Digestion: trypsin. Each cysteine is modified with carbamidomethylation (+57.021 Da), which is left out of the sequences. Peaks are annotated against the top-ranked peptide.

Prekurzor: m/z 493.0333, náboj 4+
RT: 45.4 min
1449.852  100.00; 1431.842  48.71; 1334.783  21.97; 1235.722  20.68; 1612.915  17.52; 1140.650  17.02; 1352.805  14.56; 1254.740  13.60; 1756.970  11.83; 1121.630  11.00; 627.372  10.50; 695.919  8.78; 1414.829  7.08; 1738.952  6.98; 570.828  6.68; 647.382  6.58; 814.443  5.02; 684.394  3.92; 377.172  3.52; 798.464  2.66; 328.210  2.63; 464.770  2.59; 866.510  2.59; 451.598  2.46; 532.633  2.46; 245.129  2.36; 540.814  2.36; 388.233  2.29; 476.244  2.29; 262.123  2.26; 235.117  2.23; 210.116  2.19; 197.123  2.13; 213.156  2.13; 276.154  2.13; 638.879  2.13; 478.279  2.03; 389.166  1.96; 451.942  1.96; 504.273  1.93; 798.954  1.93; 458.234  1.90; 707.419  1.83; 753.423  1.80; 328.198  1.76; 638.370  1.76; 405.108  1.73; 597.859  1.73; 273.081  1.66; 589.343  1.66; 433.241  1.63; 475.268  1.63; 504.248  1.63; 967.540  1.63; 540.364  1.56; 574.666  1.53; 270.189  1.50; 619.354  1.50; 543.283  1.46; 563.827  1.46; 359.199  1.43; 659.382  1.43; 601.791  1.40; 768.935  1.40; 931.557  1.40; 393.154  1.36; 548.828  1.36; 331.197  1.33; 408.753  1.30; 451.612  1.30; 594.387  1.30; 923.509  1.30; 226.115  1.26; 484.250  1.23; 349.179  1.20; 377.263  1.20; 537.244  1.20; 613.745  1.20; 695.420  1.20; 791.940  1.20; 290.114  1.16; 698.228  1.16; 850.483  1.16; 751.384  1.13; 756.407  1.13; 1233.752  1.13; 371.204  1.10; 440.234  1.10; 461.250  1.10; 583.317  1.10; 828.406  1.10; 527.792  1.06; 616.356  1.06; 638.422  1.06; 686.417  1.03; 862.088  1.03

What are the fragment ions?
388.23 = y3 +GRR, 616.36 = y5 +ID, 359.20 = y6 2+ +T, 814.44 = y7 +P, 1140.65 = y10 +GIR, 570.83 = y10 2+, 627.37 = y11 2+ +I, 1352.81 = y12 +V, 451.61 = y12 3+, 1449.85 = y13 +P, 1612.92 = y14 +Y, 850.48 = y15 2+ +S, 1756.97 = y16 +G, 619.35 = y17 3+ +V, 213.16 = b2 +LV, 1334.78 = y12-H2O, 1431.84 = y13-H2O, 798.46 = y14-NH3 2+, 1738.95 = y16-H2O, 1235.72 = b12-NH3, 270.19 = IR internal, 451.94 = y12 3+ 13C

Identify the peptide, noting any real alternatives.
- LVGSYPVIGIRPTIDGRR	0.99

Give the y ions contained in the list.
y3, y5, y6, y7, y10, y11, y12, y13, y14, y15, y16 and y17.